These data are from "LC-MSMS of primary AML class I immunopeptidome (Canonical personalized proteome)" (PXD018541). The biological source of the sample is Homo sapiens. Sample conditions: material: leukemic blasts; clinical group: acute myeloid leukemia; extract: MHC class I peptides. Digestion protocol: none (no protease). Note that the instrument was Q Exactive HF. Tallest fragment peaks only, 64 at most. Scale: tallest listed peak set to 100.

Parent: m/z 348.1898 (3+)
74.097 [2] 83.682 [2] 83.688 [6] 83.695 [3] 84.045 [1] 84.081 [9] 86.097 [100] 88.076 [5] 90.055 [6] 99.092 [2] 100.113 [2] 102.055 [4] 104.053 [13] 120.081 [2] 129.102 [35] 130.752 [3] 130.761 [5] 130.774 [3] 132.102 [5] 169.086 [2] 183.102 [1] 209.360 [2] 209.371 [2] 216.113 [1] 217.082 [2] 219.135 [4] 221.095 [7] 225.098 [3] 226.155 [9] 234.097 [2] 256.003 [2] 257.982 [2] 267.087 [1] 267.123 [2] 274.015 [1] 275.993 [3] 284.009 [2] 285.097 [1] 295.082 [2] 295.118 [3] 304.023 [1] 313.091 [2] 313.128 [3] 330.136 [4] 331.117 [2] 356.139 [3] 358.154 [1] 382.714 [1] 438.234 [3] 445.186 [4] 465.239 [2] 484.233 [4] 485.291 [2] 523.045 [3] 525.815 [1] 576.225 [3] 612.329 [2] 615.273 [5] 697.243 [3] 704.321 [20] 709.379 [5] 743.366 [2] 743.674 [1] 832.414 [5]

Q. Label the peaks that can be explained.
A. 84.081 -> Imm-K-NH3 | 86.097 -> Imm-L/I | 90.055 -> y1 | 104.053 -> Imm-M | 221.095 -> y2 | 225.098 -> int(SH) | 226.155 -> int(PK) | 356.139 -> int(MSH) | 358.154 -> y3 | 445.186 -> y4 | 465.239 -> y8++ | 484.233 -> int(KMSH) | 485.291 -> int(PKKM) | 576.225 -> y5 | 704.321 -> y6 | 709.379 -> int(PKKMSH) | 832.414 -> y7

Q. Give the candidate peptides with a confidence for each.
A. IPKKMSHMA (confidence 99%)

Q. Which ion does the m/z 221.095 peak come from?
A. m/z 221.095 represents y2, namely the last 2 residues (MA), charge 1+.